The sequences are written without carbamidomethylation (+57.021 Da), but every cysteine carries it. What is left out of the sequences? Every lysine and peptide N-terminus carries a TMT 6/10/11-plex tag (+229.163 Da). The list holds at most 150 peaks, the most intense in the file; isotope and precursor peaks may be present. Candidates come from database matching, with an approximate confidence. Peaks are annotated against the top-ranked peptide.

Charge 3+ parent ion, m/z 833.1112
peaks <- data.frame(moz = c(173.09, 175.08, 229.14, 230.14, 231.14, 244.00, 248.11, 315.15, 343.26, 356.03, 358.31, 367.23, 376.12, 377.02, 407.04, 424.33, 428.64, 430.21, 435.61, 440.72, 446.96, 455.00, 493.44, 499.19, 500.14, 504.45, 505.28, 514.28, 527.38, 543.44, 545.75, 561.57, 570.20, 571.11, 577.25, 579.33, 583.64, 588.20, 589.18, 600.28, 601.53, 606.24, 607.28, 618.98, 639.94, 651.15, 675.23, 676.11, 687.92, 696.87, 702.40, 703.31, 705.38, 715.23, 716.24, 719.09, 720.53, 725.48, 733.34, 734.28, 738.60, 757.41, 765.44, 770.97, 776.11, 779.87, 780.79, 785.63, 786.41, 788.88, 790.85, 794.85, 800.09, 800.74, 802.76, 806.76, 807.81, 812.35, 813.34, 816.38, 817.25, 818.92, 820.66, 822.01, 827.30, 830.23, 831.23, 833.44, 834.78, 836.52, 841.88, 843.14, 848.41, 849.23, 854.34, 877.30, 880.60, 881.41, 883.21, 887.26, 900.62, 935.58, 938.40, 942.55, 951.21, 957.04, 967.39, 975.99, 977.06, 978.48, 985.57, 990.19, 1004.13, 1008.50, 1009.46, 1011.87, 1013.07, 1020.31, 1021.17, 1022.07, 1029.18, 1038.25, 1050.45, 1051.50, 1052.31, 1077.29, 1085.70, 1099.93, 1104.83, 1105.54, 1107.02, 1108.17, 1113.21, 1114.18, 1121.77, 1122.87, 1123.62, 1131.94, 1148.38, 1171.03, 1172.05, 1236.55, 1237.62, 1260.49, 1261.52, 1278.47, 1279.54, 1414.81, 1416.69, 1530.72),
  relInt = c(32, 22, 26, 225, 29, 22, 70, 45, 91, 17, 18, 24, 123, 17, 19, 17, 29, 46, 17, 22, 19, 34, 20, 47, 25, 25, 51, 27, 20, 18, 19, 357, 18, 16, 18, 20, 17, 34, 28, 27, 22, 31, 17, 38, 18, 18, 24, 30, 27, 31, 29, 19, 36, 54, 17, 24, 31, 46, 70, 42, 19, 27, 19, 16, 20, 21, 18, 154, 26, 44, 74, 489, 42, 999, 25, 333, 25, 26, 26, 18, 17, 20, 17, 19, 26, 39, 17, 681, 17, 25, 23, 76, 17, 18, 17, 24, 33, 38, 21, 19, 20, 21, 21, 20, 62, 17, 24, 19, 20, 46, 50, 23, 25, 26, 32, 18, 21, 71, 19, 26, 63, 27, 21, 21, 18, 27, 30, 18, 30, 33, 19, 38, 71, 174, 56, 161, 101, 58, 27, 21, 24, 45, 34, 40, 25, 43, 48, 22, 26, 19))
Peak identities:
343.26: b1
376.12: y1
377.02: y1 isotope
430.21: b2
561.57: y5++
579.33: b3-H2O
600.28: b4-H3PO4
785.63: y9++
800.74: prec-H3PO4+++
843.14: y10++
880.60: y3
951.21: y12++
1050.45: b8-H3PO4
1121.77: y5
1148.38: b8
Sequence: LSS[Phospho]TDDGYIDLQFKK (prob. 80%) / LSST[Phospho]DDGYIDLQFKK (prob. 15%)
The peaks do not settle the modification site.
Protein's organism: Homo sapiens; Measured neutral mass: 2496.312 Da

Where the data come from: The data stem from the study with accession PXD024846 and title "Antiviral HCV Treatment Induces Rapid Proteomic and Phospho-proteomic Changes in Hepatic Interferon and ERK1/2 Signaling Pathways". Origin (species): Homo sapiens. Experimental condition: material: liver biopsy; clinical group: chronic hepatitis C virus infection; treatment: before and after direct-acting antiviral therapy mixed in TMT plex. Spectra were acquired on Orbitrap Fusion. MS2 resolution: low (0.5 m/z tolerance).